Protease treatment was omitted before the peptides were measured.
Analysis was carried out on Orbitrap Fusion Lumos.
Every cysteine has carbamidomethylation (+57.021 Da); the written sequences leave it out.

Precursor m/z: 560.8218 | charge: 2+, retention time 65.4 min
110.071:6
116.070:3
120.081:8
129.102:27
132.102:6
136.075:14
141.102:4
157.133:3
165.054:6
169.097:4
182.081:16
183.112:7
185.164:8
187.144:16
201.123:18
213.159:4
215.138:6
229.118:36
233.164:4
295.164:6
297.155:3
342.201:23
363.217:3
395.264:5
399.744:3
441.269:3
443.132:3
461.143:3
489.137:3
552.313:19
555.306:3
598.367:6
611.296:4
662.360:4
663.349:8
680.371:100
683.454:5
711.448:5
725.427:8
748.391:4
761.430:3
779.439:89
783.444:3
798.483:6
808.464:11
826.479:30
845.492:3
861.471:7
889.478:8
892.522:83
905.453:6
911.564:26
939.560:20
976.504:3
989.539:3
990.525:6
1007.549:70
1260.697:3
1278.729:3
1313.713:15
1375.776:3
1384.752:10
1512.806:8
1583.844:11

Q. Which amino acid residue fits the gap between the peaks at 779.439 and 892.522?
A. gap=113.083; residue=leucine or isoleucine (L/I); residue mass=113.084

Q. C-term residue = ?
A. Residue: tyrosine (Y).

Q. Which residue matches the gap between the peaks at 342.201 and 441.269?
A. A residue mass of 99.068, that of valine (V), matches the observed gap of 99.068.

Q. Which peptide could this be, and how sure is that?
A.
1) LDLVQRTLY (99%)

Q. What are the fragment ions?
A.
680.371	y5
779.439	y6
892.522	y7
1007.549	y8
229.118	b2
826.479	b7
911.564	a8
342.201	b3
939.560	b8
552.313	y4
201.123	a2
187.144	internal-TL-CO
182.081	y1
136.075	Y immonium
808.464	b7-H2O
663.349	y5-NH3
725.427	b6
185.164	internal-LV-CO
798.483	a7
295.164	y2
990.525	y8-NH3
215.138	internal-TL
662.360	y5-H2O
213.159	internal-LV
363.217	b6(2+)
989.539	y8-H2O
761.430	y6-H2O
441.269	b4

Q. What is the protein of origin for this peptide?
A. Zinc finger protein 606 (ZNF606, Q8WXB4, Homo sapiens), residues 79 to 87.

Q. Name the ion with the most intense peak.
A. m/z 680.371: y5, the last 5 residues (QRTLY), charge 1+.